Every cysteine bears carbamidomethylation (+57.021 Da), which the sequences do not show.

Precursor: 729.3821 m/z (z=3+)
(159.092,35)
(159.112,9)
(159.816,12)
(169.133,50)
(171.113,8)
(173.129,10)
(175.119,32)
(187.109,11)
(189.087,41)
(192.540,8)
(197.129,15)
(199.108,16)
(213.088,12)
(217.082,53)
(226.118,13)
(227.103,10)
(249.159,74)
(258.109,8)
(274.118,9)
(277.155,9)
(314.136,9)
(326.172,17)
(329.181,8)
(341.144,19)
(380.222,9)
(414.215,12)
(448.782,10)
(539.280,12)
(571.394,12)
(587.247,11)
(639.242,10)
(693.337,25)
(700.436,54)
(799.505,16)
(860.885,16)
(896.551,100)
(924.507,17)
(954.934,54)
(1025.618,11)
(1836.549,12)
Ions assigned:
- 896.55: y8+
- 700.44: y6+
- 175.12: y1+
- 341.14: internal-PQD
- 326.17: internal-EPV
- 799.51: y7+
- 571.39: y5+
- 539.28: b5-H2O+
- 187.11: b2+
- 448.78: y8++
- 159.11: a2+
- 329.18: internal-SIQ
Call: VSIQEPQDYTEPVELLAVR
Confidence: 0.90
Modified residues: none; Monoisotopic mass: 2185.1267 Da; Explained intensity: 34%; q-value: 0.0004; Species: Homo sapiens

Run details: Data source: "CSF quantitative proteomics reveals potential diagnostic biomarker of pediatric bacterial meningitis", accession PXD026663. The sample analysed here came from Homo sapiens. Recorded for this sample: material: cerebrospinal fluid. Proteins were proteolysed with trypsin. Note that the instrument was Q Exactive. Charge deconvolution was applied to those fragments whose charge was readable.